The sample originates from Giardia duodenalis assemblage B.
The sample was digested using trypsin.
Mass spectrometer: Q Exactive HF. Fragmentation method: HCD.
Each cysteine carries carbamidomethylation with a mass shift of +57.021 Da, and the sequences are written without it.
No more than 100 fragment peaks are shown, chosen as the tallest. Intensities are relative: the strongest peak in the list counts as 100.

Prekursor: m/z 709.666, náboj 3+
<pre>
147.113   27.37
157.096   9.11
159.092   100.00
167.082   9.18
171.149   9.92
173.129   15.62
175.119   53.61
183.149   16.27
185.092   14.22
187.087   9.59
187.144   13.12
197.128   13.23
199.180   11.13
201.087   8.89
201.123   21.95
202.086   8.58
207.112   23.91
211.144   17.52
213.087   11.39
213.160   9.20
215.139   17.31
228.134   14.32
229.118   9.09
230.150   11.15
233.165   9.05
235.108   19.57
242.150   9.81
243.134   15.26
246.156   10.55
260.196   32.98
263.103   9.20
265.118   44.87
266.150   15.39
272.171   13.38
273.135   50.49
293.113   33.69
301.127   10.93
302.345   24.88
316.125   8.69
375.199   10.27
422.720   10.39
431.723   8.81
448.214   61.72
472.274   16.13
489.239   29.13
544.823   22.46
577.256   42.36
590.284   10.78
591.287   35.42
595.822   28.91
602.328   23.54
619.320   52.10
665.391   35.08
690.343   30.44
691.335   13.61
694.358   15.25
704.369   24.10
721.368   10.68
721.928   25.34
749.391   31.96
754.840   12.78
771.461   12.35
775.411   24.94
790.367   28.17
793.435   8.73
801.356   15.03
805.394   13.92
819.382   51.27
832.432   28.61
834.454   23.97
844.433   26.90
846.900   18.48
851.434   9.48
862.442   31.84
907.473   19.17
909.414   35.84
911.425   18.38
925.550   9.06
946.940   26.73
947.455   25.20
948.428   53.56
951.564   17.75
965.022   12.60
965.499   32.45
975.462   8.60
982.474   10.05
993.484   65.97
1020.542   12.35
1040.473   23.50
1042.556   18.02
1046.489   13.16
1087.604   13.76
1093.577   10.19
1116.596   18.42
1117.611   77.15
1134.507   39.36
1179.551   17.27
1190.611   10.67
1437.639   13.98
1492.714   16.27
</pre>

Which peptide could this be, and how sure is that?
RYAAEIASMWEELEGSER 0.99

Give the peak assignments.
Imm-W (159.092), b9 (993.484), y4 (448.214), y1 (175.119), y8 (948.428), y7 (819.382), y5 (577.256), y9 (1134.507), b5 (591.287), b8 (862.442), y6 (690.343), b8-H2O (844.433), b7 (775.411), b6 (704.369), b10 (1179.551), b12 (1437.639), b10²⁺ (590.284), b8-H2O²⁺ (422.720), b8²⁺ (431.723), b9-H2O (975.462)

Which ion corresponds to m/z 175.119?
That's y1 at m/z 175.119, in other words the last residue (R), charge 1+.

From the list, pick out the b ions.
b5, b6, b7, b8, b9, b10 and b12.

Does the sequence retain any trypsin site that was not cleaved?
1: after R1.